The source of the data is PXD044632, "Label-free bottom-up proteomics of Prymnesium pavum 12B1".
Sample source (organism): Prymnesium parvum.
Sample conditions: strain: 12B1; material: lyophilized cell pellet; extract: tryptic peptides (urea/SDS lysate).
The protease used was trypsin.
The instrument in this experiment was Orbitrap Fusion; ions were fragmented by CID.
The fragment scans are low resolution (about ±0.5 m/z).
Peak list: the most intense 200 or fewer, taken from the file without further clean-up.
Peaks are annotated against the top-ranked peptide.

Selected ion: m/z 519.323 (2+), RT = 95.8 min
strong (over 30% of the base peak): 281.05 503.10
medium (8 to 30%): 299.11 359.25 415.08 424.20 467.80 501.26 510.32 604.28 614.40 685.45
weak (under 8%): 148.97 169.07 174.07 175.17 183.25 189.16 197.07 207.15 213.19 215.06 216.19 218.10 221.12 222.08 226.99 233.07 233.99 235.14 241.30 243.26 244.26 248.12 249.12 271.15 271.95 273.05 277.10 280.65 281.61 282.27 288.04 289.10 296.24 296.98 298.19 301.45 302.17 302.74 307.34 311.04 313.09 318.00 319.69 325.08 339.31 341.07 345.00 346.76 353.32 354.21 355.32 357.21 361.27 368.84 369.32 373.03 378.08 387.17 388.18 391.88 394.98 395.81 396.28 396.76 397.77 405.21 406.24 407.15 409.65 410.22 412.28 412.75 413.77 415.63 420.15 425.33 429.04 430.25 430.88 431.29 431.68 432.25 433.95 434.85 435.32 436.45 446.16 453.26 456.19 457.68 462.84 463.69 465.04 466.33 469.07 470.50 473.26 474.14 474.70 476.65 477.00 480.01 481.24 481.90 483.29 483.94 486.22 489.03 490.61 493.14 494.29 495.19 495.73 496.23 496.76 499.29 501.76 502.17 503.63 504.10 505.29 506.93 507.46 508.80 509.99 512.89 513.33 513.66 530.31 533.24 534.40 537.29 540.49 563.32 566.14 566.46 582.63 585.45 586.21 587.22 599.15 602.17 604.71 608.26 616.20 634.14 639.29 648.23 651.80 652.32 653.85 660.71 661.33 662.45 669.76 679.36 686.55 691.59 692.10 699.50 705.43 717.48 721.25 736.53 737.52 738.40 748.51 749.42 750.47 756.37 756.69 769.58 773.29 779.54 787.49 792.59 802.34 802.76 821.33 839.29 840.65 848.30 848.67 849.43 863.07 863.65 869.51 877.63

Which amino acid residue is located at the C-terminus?
The residue is arginine (R).

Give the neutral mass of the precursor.
Neutral mass = 2 × (m/z − 1.00728) = 1036.631 Da.

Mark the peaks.
b2 at 169.07 | y1 at 175.17 | y2-NH3 at 271.15 | y3 at 359.25 | b5 at 424.20 | b5 M+1 at 425.33 | y4 at 430.25 | y5 at 501.26 | precursor-H2O++ at 510.32 | b6 at 537.29 | y6 at 614.40 | b8 at 679.36 | y7 at 685.45 | y7 M+1 at 686.55 | y9 at 869.51

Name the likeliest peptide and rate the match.
#1 APLAALAAALR (99%)